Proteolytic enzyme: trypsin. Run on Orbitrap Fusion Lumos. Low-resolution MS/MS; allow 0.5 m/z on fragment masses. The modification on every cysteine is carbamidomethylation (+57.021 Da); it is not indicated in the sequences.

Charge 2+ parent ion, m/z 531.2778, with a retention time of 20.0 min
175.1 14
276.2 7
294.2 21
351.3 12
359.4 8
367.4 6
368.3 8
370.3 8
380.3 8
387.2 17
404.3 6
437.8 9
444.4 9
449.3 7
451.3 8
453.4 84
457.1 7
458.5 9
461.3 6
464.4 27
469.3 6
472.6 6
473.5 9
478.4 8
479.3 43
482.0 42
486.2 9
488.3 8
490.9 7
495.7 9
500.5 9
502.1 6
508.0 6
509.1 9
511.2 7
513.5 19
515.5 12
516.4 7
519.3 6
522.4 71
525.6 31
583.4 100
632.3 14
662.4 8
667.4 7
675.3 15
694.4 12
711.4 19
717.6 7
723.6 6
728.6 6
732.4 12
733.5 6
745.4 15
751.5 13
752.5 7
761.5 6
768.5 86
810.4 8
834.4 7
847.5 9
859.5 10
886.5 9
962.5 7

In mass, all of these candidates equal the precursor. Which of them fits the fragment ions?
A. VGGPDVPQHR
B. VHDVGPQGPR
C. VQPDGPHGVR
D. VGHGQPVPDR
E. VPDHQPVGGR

D = VGHGQPVPDR. Tally of matched b and y ions: 7 for A, 9 for B, 5 for C, 14 for D and 6 for E.

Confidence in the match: 0.99
Labelled peaks: 175.1 = y1; 276.2 = b3-H2O; 294.2 = b3; 351.3 = b4; 387.2 = y3; 444.4 = b9^2+ or y8-H2O^2+; 451.3 = a5; 453.4 = y8^2+; 461.3 = b5-H2O; 469.3 = y4-NH3; 479.3 = b5; 482.0 = y9^2+; 486.2 = y4; 522.4 = parent-H2O^2+; 583.4 = y5; 675.3 = b7; 694.4 = y6-NH3; 711.4 = y6; 768.5 = y7; 859.5 = a9; 962.5 = y9